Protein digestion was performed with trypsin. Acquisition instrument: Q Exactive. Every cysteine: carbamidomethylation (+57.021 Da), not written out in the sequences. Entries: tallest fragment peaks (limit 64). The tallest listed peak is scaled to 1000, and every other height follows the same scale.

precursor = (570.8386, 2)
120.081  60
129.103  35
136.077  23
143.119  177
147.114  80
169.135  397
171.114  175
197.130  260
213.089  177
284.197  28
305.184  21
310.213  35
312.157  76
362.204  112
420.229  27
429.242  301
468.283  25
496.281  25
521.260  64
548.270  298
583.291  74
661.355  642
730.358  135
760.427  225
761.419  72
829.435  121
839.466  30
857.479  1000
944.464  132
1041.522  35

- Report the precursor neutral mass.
  Subtract 1.00728 from the m/z and multiply the result by 2: 1139.663 Da.

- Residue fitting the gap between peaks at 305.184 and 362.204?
  Observed difference: 57.020. Matching residue: glycine (G). Residue mass: 57.021.

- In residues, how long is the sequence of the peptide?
  The peptide has 12 residues.

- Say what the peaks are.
  y1	147.114
y3	305.184
y4	362.204
y6	548.270
y7	661.355
y8	760.427
y9	857.479
y9^2	429.242
b2	171.114
b3	284.197
y1-H2O	129.103
y9-H2O	839.466
a2	143.119
int(PV-CO)	169.135
int(PV)	197.130
int(IPV)	310.213
int(PVLGE)	496.281

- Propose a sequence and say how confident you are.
  GLIPVLGEGSAK, probability 99%

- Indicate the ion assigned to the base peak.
  m/z 857.479 is identified as y9, representing the last 9 residues (PVLGEGSAK), charge 1+.

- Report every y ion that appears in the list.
  y1, y3, y4, y6, y7, y8 and y9.

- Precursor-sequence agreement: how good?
  The calculated m/z equals 570.8348; accordingly, the error equals +6.7 ppm.